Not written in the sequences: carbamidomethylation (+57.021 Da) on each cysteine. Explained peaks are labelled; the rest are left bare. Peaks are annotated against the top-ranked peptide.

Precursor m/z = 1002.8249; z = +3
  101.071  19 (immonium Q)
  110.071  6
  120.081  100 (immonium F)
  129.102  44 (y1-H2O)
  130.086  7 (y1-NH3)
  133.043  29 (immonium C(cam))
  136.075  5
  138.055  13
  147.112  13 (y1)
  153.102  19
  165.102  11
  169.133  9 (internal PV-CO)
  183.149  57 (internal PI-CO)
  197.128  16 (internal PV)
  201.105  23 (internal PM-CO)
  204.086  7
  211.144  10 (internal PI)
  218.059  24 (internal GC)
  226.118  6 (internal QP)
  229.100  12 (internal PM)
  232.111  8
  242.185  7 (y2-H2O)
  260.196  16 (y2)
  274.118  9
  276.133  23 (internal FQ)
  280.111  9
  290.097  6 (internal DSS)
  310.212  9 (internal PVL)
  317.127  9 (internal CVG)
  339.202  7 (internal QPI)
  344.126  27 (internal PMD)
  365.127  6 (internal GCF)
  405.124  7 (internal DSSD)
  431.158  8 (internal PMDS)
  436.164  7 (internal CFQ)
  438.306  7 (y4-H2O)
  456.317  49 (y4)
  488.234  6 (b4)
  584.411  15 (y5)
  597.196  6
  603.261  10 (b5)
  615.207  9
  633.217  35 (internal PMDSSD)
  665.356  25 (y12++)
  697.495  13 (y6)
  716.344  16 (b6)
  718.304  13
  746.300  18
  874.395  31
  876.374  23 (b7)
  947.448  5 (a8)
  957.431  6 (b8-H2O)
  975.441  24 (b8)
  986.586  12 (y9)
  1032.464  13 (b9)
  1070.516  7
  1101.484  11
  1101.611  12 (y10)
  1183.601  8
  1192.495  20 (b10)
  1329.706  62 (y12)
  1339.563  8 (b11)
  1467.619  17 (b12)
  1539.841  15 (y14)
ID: KTEEDLCVGCFQPIPMDSSDLKPVLK
Conf.: secure, 99%
Lower-ranked matches: none
Modifications: only the fixed ones; Molecular formula: C130H212N32O43S3; Calculated monoisotopic mass: 3005.4548 Da; Cleavages seen: 17 of 25; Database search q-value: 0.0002

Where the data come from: Origin (species): Rattus norvegicus. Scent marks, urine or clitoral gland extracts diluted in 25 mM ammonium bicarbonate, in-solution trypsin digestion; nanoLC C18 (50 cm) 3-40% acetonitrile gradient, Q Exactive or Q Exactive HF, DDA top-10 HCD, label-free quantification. Conditions of this sample: method: nanoLC-MS/MS, data-dependent acquisition, label-free. For digestion, trypsin was used.